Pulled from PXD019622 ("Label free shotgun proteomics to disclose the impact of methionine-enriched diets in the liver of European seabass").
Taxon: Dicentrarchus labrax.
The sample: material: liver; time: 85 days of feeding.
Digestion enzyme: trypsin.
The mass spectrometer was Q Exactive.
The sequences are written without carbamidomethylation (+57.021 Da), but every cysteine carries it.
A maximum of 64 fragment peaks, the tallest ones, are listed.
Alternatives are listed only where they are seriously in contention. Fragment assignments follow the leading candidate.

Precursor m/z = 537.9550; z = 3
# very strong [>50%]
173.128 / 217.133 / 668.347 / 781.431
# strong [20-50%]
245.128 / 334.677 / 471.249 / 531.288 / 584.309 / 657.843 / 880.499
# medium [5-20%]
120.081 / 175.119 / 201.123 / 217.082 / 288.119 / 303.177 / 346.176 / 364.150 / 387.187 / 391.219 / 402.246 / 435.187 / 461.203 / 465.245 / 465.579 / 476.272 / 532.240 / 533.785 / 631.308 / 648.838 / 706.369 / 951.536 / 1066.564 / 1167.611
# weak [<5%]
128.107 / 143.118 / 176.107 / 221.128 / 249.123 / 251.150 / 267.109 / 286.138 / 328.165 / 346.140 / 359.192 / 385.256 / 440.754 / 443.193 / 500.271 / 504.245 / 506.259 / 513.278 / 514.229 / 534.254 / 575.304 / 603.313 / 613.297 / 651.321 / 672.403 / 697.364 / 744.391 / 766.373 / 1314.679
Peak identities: 175.119: y1 +R; 303.177: y2 +Q; 402.246: y3 +V; 531.288: y4 +E; 668.347: y5 +H; 334.677: y5(2+); 781.431: y6 +I; 391.219: y6(2+); 880.499: y7 +V; 440.754: y7(2+); 951.536: y8 +A; 476.272: y8(2+); 1066.564: y9 +D; 533.785: y9(2+); 1167.611: y10 +T; 584.309: y10(2+); 1314.679: y11 +F; 657.843: y11(2+); 706.369: y12(2+) +P; 471.249: y12(3+); 201.123: b2 +SL; 513.278: y4-H2O; 651.321: y5-NH3; 575.304: y10-H2O(2+); 648.838: y11-H2O(2+); 697.364: y12-H2O(2+); 173.128: a2; 217.082: int. TD; 217.133: int. PF-CO; 221.128: int. FT-CO; 245.128: int. PF; 249.123: int. FT; 251.150: int. IH; 267.109: int. HE; 286.138: int. DAV; 288.119: int. TDA; 328.165: int. PFT-H2O; 346.140: int. FTD-H2O; 346.176: int. PFT; 364.150: int. FTD; 387.187: int. TDAV; 435.187: int. FTDA; 461.203: int. PFTD; 532.240: int. PFTDA; 631.308: int. PFTDAV; 120.081: imm(F)
Interpretation: SLPFTDAVIHEVQR (99%)
Molecular formula: C72H114N20O22
Calculated mass: 1610.8417 Da
Precursor mass error: +0.9 ppm
Bonds covered: 12 of 13
Protein match: Cytochrome P450 2G1 (LOC127363091, A0A8C4ENN1)
Precursor neutral mass: 1610.843 Da